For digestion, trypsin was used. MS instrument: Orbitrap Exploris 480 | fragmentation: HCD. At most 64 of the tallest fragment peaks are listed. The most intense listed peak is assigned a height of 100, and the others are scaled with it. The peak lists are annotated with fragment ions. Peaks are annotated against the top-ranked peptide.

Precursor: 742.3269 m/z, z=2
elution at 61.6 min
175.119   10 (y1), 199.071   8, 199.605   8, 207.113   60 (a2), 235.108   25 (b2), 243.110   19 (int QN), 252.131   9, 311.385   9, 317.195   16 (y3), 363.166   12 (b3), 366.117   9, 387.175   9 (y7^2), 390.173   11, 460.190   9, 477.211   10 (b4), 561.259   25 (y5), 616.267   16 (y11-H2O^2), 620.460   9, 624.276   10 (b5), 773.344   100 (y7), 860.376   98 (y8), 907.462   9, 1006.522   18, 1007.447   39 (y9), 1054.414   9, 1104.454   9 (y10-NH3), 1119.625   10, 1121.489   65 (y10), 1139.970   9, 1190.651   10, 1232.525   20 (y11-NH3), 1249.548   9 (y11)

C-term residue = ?
Arginine, written R.

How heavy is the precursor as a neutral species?
(m/z − 1.00728) × 2 = 1482.639 Da.

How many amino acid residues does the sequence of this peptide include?
It contains 13 residues.

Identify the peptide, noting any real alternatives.
SFQNFSPDEDAAR
Chance of being right: 0.99
Probably co-isolated: M[Oxidation]M[Oxidation]AIVFNGSAGNIK (2+, m/z 742.86): b3 at 366.117; y9 at 907.462; y11 at 1119.625; y12 at 1190.651